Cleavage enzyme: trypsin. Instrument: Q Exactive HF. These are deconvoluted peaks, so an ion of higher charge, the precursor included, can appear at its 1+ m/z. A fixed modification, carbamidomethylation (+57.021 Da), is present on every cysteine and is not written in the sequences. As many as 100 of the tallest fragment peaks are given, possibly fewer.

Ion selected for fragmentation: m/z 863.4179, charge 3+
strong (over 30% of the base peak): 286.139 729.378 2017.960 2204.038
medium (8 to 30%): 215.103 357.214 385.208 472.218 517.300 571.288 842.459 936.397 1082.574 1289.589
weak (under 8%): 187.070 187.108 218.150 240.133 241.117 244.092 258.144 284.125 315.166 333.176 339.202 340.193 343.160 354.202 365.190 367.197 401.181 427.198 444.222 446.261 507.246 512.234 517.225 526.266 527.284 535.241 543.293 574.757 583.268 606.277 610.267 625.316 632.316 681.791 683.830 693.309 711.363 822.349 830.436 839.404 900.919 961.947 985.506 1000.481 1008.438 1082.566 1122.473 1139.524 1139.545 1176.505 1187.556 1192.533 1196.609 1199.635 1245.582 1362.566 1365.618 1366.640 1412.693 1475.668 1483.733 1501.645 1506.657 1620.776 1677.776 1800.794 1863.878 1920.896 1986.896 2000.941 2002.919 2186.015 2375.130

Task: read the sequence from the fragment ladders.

The neutral mass calculated from the precursor m/z 863.4179 and charge 3+ is 2587.232 Da.

y ions: C-terminus first, starting mass water plus a proton (19.018):
y2 218.150: +199.132 = possibly A + K
y3 333.176: +115.026 = D
y4 446.261: +113.085 = L/I
y5 517.300: +71.039 = A
y6 632.316: +115.016 = D
y7 729.378: +97.062 = P
y8 842.459: +113.081 = L/I
y9 985.506: +143.047 = E(+14.02)
y10 1082.574: +97.068 = P
y11 1196.609: +114.035 = N
y13 1412.693: +216.084 = possibly D + T, or E + S
y14 1483.733: +71.040 = A
y15 1620.776: +137.043 = H
y17 1863.878: +243.102 = possibly D + K, or D + Q, or E + N, or G + W
y18 1920.896: +57.018 = G
y19 2017.960: +97.064 = P
y20 2204.038: +186.078 = W
Whole peptide (MH+) minus the last y ion: 384.20 = residues not identified by this step

Take a proton (1.007) as the start and read the b series from the N-terminus:
b2 215.103: +214.096 = possibly D + V
b3 286.139: +71.036 = A
b4 385.208: +99.069 = V
b5 571.288: +186.080 = W
b 1506.657: +935.369 = residues not identified by this step

Combined: [214.096]AVWPG[243.102]HA[216.084]NPE[Methyl]LPDALD[199.132]. These steps give only the mass of each gap. L is written for L/I.

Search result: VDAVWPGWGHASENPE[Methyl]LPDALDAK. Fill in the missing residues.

214.096 = VD (calculated 214.095)
243.102 = WG (calculated 243.101)
216.084 = SE (calculated 216.075)
199.132 = AK (calculated 199.132)
The peptide's calculated mass is 2587.234 Da.

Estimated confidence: 90%
Identified fragments: 218.150 (y2); 333.176 (y3); 446.261 (y4); 517.300 (y5); 632.316 (y6); 729.378 (y7); 365.190 (y7(2+)); 842.459 (y8); 985.506 (y9); 1082.574 (y10); 1196.609 (y11); 1412.693 (y13); 1483.733 (y14); 1620.776 (y15); 1677.776 (y16); 839.404 (y16(2+)); 1863.878 (y17); 1920.896 (y18); 2017.960 (y19); 2204.038 (y20); 1187.556 (y22(2+)); 215.103 (b2); 286.139 (b3); 385.208 (b4); 571.288 (b5); 1506.657 (b14); 315.166 (y3-18); 711.363 (y7-18); 2000.941 (y19-17); 1000.481 (y19-18(2+)); 2186.015 (y20-18); 367.197 (b4-18); 1245.582 (b12-18); 187.108 (a2); 258.144 (a3); 357.214 (a4); 543.293 (a5); 187.070 (int. DA); 241.117 (int. PE[Methyl]); 244.092 (int. EN); 284.125 (int. PDA); 354.202 (int. PE[Methyl]L); 472.218 (int. DAVW); 512.234 (int. PDALD); 535.241 (int. PGWGH); 583.268 (int. PDALDA); 606.277 (int. PGWGHA)